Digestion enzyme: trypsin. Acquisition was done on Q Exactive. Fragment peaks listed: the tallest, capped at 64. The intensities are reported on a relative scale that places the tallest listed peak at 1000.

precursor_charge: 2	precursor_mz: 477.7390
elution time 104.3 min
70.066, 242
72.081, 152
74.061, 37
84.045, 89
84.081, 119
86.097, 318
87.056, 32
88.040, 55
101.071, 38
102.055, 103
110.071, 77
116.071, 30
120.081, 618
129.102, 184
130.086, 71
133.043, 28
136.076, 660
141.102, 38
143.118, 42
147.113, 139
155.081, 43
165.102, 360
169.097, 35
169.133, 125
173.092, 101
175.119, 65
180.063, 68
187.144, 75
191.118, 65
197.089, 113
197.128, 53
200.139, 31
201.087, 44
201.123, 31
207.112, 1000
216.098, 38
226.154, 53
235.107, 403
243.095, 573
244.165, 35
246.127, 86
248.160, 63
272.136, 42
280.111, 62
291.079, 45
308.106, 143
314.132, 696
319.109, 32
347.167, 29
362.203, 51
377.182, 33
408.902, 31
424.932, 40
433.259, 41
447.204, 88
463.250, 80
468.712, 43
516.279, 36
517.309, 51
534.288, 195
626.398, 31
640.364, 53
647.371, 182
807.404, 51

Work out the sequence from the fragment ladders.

The precursor's neutral mass is 953.463 Da, given m/z 477.7390 and charge 2+.

Start at 19.018 (water plus a proton) and follow the y series from the C-terminus:
y1 147.113: +128.095 = K
y2 248.160: +101.047 = T
y3 362.203: +114.043 = N
y4 463.250: +101.047 = T
y5 534.288: +71.038 = A
y6 647.371: +113.083 = L/I
y7 807.404: +160.033 = C(+57.02)
The gap from the last y ion to the whole peptide (MH+) is 147.07, which corresponds to F

The matched peptide reads FC[+57.0215]IATNTK and has a calculated mass of 953.464 Da. The steps do not tell L from I, so the letters chosen there are not shown by the ladders.

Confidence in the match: 99%
Ion assignments: 74.061 imm T | 84.081 imm K-17 | 86.097 imm L/I | 87.056 imm N | 120.081 imm F | 129.102 y1-18 | 130.086 y1-17 | 133.043 imm C(cam) | 147.113 y1 | 248.160 y2 | 280.111 a2 | 308.106 b2 | 362.203 y3 | 463.250 y4 | 516.279 y5-18 | 534.288 y5 | 647.371 y6 | 807.404 y7